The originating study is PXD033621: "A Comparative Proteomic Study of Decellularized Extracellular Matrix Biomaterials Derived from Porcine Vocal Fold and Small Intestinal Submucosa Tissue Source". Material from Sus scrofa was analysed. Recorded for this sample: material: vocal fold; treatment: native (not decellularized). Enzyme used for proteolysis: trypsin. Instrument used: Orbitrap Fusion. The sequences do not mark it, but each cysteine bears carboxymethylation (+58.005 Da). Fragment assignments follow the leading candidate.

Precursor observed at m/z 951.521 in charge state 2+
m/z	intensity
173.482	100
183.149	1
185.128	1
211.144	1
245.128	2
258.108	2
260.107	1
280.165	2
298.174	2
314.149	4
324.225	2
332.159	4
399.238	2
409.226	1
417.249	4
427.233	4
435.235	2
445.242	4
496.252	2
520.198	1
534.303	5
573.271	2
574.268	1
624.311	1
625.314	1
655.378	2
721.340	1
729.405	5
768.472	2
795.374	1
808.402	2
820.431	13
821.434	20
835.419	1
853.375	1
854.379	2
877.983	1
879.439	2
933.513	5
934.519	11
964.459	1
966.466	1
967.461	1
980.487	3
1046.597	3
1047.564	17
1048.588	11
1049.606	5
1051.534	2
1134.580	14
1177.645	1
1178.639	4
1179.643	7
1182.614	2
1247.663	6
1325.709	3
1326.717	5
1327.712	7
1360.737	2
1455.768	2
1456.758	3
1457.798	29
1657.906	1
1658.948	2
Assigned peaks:
245.128 → b2
280.165 → int. PSL-18
298.174 → int. PSL
314.149 → b3-18
324.225 → int. LPL
332.159 → b3
417.249 → a4
427.233 → b4-18
435.235 → y3
445.242 → b4
534.303 → y4
655.378 → b6
729.405 → y13^2
768.472 → b7
877.983 → y16^2
1047.564 → y9
1134.580 → y10
1247.663 → y11
1360.737 → y12
1457.798 → y13
1657.906 → y15
Plausible peptides:
1) FPSLPLLSPSLTDVPYR (confidence 99%)
Matched intensity: 32%
Backbone bonds with an ion: 10 of 16
Observed mass: 1901.027 Da